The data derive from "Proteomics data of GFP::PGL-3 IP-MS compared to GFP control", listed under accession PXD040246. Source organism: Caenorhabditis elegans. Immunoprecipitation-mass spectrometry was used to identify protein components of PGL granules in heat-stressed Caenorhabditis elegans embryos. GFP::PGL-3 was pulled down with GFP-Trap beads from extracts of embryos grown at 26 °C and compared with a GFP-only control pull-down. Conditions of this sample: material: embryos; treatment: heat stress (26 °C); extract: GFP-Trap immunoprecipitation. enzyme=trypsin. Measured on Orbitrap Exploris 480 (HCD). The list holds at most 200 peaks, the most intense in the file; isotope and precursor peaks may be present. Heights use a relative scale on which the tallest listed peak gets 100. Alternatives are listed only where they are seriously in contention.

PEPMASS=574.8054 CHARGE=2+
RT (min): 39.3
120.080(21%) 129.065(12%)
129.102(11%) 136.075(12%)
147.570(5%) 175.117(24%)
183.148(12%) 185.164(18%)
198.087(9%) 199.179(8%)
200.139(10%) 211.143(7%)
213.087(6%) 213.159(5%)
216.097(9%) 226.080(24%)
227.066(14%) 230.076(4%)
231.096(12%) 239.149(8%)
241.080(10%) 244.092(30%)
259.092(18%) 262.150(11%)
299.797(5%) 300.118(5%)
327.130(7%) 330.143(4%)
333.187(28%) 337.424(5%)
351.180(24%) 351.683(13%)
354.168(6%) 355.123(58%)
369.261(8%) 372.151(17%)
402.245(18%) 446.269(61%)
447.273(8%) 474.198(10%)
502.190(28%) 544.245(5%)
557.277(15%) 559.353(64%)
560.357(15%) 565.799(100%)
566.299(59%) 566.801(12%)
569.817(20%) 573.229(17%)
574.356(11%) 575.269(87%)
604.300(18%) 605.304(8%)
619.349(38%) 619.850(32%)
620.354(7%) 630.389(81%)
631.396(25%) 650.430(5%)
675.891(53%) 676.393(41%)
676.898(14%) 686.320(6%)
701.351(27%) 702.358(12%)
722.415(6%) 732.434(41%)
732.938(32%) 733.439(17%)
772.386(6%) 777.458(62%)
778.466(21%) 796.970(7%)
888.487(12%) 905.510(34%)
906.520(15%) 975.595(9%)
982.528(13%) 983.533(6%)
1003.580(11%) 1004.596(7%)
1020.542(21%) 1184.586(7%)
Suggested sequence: QDQFAILASR, very high, 99%
Modified residues: none; Elemental formula: C50H81N15O16; Theoretical neutral mass: 1147.5986 Da; Precursor mass error: -2.0 ppm; Intensity explained: 50%; Cleavages seen: 9 of 9; Taxon: Caenorhabditis elegans; Neutral mass: 1147.596 Da
Annotation:
175.117	y1+
262.150	y2+
333.187	y3+
446.269	y4+
559.353	y5+
630.389	y6+
777.458	y7+
905.510	y8+
1020.542	y9+
244.092	b2+
372.151	b3+
888.487	y8-NH3+
226.080	b2-H2O+
227.066	b2-NH3+
355.123	b3-NH3+
502.190	b4-NH3+
216.097	a2+
565.799	precursor-H2O++
120.080	imm(F)
447.273	y4+ M+1
560.357	y5+ M+1
566.299	precursor-H2O++ M+1
566.801	precursor-H2O++ M+2
631.396	y6+ M+1
778.466	y7+ M+1
906.520	y8+ M+1